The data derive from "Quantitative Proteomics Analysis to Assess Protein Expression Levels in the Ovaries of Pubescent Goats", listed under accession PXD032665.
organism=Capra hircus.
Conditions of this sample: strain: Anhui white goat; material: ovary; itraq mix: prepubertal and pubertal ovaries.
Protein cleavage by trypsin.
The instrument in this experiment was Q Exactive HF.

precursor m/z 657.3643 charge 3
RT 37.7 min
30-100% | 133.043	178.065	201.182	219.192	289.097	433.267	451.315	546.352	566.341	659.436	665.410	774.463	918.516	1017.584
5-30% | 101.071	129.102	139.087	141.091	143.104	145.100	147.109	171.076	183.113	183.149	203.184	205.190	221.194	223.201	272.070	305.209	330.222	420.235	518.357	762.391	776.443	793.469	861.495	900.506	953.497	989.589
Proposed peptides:
1. [+304.2054]-QLLDSGVC[+57.0215]QVDK[+304.2054] (high)
Calculated monoisotopic mass: 1969.0764 Da | Mass error: -2.7 ppm | Explained intensity: 72% | Bonds covered: 11 of 11 | Order taken from the database: none
Peak identities:
101.071 imm Q
133.043 imm C(cam)
289.097 C[+57.0215]Q internal
305.209 cleaved tag
433.267 b1+
451.315 y1+
518.357 a2+
546.352 b2+
566.341 y2+
659.436 b3+
665.410 y3+
774.463 b4+
776.443 y4-NH3+
793.469 y4+
861.495 b5+
900.506 b6-H2O+
918.516 b6+
953.497 y5+
989.589 a7+
1017.584 b7+